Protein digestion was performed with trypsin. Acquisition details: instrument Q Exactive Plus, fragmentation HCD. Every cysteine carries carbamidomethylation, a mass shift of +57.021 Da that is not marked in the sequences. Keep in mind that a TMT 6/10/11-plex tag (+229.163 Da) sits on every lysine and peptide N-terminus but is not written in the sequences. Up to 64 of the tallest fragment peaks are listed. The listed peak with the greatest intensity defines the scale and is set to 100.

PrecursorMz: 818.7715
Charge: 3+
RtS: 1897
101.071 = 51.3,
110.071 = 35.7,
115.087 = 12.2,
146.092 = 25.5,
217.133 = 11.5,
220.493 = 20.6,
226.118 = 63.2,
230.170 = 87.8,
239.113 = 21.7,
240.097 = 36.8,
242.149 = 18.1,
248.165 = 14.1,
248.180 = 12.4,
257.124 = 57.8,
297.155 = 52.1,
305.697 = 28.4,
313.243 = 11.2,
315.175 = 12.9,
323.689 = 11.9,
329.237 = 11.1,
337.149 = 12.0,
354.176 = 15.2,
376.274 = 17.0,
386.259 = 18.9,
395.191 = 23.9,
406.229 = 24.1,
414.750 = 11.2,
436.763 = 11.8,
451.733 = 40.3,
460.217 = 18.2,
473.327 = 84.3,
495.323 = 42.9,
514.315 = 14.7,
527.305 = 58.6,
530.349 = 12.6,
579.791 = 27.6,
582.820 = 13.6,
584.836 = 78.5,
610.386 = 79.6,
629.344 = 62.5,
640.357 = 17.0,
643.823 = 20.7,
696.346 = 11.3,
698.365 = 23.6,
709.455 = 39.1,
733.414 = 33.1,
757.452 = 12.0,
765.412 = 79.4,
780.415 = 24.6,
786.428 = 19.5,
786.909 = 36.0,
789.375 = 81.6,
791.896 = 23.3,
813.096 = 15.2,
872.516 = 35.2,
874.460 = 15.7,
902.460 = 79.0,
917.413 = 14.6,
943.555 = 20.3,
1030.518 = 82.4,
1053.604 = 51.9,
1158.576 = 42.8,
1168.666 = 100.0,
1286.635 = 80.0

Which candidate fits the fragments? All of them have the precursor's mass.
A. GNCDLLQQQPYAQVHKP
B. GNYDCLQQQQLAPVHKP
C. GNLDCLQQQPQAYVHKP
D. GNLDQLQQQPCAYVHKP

Answer: C

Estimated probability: 99%
Peak assignments: 1168.666 is y(8), 230.170 is tag ion, 473.327 is y(2), 1030.518 is b(7), 789.375 is b(5), 1286.635 is b(9), 610.386 is y(3), 902.460 is b(6), 584.836 is y(8)^2, 226.118 is QP internal, 629.344 is b(4), 257.124 is QQ internal, 297.155 is PQA internal, 101.071 is imm. Q, 495.323 is HK internal, 1158.576 is b(8), 709.455 is y(4), 110.071 is imm. H, 872.516 is y(5), 305.697 is y(3)^2, 943.555 is y(6), 460.217 is PQAY internal, 242.149 is LQ internal, 640.357 is y(9)-NH3^2, 874.460 is a(6), 354.176 is QQP internal, 813.096 is precursor-NH3^3, 514.315 is b(3), 757.452 is YVHK internal, 436.763 is y(5)^2, 696.346 is PQAYVH internal